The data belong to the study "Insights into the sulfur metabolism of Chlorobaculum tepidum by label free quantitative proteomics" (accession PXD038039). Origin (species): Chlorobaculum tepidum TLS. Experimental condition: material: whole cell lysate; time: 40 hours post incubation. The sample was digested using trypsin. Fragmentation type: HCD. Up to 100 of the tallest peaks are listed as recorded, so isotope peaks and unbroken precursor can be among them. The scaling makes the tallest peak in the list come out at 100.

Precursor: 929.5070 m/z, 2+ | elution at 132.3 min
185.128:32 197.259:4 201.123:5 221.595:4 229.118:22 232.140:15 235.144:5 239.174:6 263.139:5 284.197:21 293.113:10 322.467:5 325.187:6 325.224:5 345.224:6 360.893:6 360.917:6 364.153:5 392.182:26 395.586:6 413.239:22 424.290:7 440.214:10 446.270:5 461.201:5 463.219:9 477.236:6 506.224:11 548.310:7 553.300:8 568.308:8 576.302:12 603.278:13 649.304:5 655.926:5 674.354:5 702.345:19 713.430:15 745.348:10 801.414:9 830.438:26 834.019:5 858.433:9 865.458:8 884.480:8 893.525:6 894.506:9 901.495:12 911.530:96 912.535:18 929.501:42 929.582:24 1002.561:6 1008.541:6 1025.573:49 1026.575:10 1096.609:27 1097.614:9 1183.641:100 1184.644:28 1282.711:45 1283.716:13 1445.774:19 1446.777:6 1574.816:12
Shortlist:
1. AIVEYVSANPTGPLTIGR (99%)
Mods: none; Elemental formula: C83H136N22O26; Monoisotopic mass: 1856.9996 Da; Explained intensity: 72%; Bond coverage: 12 of 17; Source protein: Arginine--tRNA ligase (argS, Q8KGF3); Protein's organism: Chlorobaculum tepidum
Interpreted peaks: 1183.641 is y12; 911.530 is y9; 1025.573 is y10; 1282.711 is y13; 929.501 is precursor 2+; 185.128 is b2; 1184.644 is y12 M+1; 1096.609 is y11; 392.182 is internal-VEY; 413.239 is b4; 229.118 is internal-VE; 284.197 is b3; 1445.774 is y14; 912.535 is y9 M+1; 232.140 is y2; 713.430 is y7; 1283.716 is y13 M+1; 576.302 is b5; 1574.816 is y15; 1026.575 is y10 M+1; 293.113 is internal-EY; 1097.614 is y11 M+1; 894.506 is y9-NH3; 548.310 is a5; 345.224 is y3; 1008.541 is y10-NH3; 893.525 is y9-H2O; 1446.777 is y14 M+1; 446.270 is y4; 263.139 is internal-YV; 201.123 is internal-VE-CO; 235.144 is internal-YV-CO